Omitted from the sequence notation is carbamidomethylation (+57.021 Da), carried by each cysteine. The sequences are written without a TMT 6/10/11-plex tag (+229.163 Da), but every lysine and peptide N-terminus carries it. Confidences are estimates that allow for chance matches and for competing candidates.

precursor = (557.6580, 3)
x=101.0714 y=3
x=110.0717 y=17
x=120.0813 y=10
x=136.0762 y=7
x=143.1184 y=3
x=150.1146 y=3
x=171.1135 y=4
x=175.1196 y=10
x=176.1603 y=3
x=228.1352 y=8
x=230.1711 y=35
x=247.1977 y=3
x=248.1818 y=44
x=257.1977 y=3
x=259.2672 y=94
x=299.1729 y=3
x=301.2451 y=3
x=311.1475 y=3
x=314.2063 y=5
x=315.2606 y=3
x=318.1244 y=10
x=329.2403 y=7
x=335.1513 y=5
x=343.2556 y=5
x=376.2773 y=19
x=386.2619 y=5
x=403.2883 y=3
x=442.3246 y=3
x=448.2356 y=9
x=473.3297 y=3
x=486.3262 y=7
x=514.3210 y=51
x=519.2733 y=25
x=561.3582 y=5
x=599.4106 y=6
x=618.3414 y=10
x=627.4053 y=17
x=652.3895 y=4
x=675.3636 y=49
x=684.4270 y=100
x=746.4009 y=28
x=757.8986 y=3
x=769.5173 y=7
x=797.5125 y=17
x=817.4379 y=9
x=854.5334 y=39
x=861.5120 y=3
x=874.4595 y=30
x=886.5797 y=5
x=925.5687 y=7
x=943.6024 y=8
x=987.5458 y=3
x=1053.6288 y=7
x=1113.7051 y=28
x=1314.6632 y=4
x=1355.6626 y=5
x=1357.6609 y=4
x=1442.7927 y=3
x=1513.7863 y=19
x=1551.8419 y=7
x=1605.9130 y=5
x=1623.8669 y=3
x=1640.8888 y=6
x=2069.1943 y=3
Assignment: VGQIGLGAAGVAICR, firm
Modified residues: only the fixed ones
Molecular formula: C69[13C]4H128N21[15N]O20S
Intensity explained: 60%
Cleavages seen: 14 of 14
From protein: NAD-dependent malic enzyme 1 (mleA, P54572)
Location: 263-277
What each peak is:
101.07: imm. Q
143.12: int(IG-CO)
171.11: int(IG)
175.12: y1+
228.14: int(GLG)
230.17: cleaved tag
299.17: int(GQI)
301.25: a1+
318.12: y2-NH3+
329.24: b1+
335.15: y2+
386.26: b2+
448.24: y3+
486.33: a3+
514.32: b3+
519.27: y4+
599.41: a4+
618.34: y5+
627.41: b4+
675.36: y6+
684.43: b5+
746.40: y7+
769.52: a6+
797.51: b6+
817.44: y8+
854.53: b7+
874.46: y9+
925.57: b8+
987.55: y10+
1053.63: b10+

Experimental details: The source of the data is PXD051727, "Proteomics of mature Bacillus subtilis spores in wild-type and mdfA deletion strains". Source species: Bacillus subtilis PY79. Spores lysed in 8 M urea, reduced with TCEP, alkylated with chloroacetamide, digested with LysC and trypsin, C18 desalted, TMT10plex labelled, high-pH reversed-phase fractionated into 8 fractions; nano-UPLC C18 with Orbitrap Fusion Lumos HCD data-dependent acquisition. The sample: strain: PY79; material: mature spores; extract: high pH reversed-phase peptide fraction; fraction: 7. Digest: trypsin.